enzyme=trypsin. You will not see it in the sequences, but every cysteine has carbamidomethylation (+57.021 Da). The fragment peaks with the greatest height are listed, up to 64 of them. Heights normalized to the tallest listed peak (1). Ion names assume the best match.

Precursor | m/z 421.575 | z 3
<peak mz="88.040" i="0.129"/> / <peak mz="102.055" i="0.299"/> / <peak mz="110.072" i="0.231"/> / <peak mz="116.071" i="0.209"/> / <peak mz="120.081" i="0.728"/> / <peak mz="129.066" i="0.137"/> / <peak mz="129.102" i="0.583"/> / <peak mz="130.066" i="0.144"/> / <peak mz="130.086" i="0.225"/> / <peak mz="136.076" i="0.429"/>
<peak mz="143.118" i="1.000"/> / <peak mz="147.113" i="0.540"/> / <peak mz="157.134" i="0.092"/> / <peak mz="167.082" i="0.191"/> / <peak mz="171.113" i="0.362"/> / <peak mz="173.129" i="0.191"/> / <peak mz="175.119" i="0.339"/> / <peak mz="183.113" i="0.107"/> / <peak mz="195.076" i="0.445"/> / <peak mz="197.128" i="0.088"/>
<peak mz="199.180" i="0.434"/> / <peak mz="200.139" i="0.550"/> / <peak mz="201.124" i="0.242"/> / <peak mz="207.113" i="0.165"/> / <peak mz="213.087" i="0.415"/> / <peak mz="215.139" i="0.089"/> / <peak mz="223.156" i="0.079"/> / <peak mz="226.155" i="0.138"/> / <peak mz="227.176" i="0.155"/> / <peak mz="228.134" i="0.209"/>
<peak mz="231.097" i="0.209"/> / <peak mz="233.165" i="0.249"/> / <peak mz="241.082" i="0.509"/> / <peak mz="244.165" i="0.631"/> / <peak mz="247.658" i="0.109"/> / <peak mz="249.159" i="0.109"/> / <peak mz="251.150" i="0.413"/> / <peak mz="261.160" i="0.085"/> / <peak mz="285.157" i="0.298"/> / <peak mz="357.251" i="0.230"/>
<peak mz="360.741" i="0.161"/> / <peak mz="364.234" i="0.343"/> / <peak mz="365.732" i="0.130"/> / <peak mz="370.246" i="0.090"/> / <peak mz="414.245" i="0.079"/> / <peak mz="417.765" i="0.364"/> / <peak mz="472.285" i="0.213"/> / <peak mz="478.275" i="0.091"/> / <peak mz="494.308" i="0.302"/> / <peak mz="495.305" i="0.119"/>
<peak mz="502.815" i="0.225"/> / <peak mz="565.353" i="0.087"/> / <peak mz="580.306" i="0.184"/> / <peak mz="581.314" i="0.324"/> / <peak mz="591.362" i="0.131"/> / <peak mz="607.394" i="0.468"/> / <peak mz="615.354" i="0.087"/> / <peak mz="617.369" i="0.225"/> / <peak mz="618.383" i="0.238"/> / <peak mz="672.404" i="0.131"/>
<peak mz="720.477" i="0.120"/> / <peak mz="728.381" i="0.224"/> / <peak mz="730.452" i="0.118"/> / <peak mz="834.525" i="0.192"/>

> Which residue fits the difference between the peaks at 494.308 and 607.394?
For a gap of 113.086, the match is leucine or isoleucine (L/I), with residue mass 113.084.

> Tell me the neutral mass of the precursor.
M = (m/z − 1.00728) × 3 = 1261.703 Da.

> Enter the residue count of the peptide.
Number of residues: 11.

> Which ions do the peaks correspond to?
147.11 is y1 | 244.17 is y2 | 357.25 is y3 | 494.31 is y4 | 247.66 is y4^2+ | 607.39 is y5 | 720.48 is y6 | 360.74 is y6^2+ | 834.53 is y7 | 417.77 is y7^2+ | 502.82 is y9^2+ | 129.10 is y1-18 | 130.09 is y1-17 | 226.16 is y2-18 | 241.08 is b2-18 | 102.06 is a1 | 231.10 is a2 | 285.16 is int(GLN) | 364.23 is int(IIH) | 478.28 is int(NIIH) | 110.07 is imm H

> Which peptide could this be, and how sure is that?
EEGLNIIHLPK, secure

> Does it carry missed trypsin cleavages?
No site was missed.

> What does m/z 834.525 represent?
The ion y7 accounts for m/z 834.525: the last 7 residues (NIIHLPK), charge 1+.